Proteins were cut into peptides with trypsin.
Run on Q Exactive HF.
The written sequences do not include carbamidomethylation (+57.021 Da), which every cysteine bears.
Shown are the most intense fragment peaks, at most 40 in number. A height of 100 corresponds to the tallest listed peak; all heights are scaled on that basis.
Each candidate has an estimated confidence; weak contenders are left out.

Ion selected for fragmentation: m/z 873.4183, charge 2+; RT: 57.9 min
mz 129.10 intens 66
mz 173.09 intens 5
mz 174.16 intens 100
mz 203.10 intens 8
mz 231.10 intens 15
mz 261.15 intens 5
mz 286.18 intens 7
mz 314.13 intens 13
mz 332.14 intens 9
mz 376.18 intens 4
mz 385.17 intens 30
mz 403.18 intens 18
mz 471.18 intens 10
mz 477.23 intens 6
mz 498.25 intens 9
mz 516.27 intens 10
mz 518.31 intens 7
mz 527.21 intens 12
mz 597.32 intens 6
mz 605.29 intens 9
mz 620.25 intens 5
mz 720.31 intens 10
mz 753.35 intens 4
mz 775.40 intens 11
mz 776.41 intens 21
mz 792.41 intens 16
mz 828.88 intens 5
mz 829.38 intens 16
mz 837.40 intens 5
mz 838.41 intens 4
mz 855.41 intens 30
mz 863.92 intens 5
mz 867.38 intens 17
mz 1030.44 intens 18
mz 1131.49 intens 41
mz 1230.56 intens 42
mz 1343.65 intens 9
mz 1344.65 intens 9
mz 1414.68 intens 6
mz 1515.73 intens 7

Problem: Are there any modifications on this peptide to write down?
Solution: None to report.

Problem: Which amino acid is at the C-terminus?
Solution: Lysine (K)

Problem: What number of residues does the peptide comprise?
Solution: The peptide has 15 residues.

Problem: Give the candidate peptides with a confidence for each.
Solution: TETAIVTYFDQTDNK [0.99]

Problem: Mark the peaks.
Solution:
m/z 129.10: y1-H2O
m/z 1230.56: y10
m/z 1131.49: y9
m/z 385.17: b4-H2O
m/z 403.18: b4
m/z 1030.44: y8
m/z 867.38: y7
m/z 231.10: b2
m/z 314.13: b3-H2O
m/z 527.21: int TYFD
m/z 720.31: y6
m/z 516.27: b5
m/z 332.14: b3
m/z 1344.65: y11 13C
m/z 498.25: b5-H2O
m/z 605.29: y5
m/z 1343.65: y11
m/z 203.10: a2
m/z 286.18: int TAI
m/z 1515.73: y13
m/z 477.23: y4
m/z 1414.68: y12
m/z 597.32: b6-H2O
m/z 173.09: int TA
m/z 261.15: y2
m/z 376.18: y3

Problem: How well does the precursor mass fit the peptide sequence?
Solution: Using the theoretical m/z of 873.4151, one obtains an error of +3.7 ppm.

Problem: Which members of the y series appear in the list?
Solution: y2, y3, y4, y5, y6, y7, y8, y9, y10, y11, y12 and y13.

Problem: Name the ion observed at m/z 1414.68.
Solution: m/z 1414.68 represents y12, namely the last 12 residues (AIVTYFDQTDNK), charge 1+.

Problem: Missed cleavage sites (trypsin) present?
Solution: Missed sites: 0.